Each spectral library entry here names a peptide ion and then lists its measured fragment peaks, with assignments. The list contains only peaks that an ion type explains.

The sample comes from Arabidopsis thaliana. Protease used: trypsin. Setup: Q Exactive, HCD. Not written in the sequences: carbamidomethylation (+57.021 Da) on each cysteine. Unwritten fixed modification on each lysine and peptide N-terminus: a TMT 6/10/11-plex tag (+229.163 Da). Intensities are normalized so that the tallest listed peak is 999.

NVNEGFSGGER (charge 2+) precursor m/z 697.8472
112.0874|173 Imm-R-NH3,120.0816|318 Imm-F,158.0930|239 y1-NH3+,175.1199|826 y1+,
230.1711|999 tag ion,244.0945|174 int GGE,316.2189|181 a1+,344.2125|505 b1+,
418.2065|149 y4+,443.2838|319 b2+,505.2440|132 y5+,557.3319|161 b3+,
689.3477|269 prec-NH3++,689.8457|351 prec-NH3++ isotope,709.3333|178 y7+,743.3912|379 b5+,
952.4091|141 y9+,1220.5635|142 b10+
Confidence: fairly confident